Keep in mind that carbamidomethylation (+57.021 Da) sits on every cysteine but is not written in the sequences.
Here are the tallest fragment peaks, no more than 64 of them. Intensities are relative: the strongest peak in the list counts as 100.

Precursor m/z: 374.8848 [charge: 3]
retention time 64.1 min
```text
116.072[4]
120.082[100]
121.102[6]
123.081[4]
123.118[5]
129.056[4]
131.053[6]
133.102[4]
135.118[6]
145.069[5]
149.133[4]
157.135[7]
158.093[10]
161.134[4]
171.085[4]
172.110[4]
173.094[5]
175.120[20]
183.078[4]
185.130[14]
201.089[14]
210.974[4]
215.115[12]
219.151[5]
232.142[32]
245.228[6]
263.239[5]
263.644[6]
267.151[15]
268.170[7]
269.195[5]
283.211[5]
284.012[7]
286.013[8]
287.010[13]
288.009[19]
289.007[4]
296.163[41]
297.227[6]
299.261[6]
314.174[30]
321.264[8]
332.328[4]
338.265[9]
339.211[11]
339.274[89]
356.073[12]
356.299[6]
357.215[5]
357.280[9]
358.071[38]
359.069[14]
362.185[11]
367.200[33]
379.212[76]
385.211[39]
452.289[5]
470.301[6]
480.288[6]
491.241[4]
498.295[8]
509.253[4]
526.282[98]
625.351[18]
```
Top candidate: EALAIVFFGR
Est. probability: 99%
Runners-up: n/a
Modifications: none
Monoisotopic mass: 1121.6233 Da
Error: +8.2 ppm
Explained intensity: 61%
Backbone bonds with an ion: 8 of 9
Protein match: Amine oxidase [copper-containing] 3 (AOC3, Q16853)
Location: 123-132
Precursor neutral mass: 1121.633 Da
Stretches of unproven order: E1-A2
Ions assigned:
| m/z | ion |
|---|---|
| 175.120 | y1 |
| 232.142 | y2 |
| 379.212 | y3 |
| 526.282 | y4 |
| 263.644 | y4²⁺ |
| 625.351 | y5 |
| 201.089 | b2 |
| 314.174 | b3 |
| 385.211 | b4 |
| 498.295 | b5 |
| 158.093 | y1-NH3 |
| 215.115 | y2-NH3 |
| 362.185 | y3-NH3 |
| 509.253 | y4-NH3 |
| 183.078 | b2-H2O |
| 296.163 | b3-H2O |
| 367.200 | b4-H2O |
| 480.288 | b5-H2O |
| 173.094 | a2 |
| 357.215 | a4 |
| 470.301 | a5 |
| 157.135 | int(AL-CO) |
| 185.130 | int(AL) |
| 120.082 | immonium F |

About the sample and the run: The sample material stems from Homo sapiens. The proteins were cleaved with trypsin. For these spectra the fragmentation method was HCD.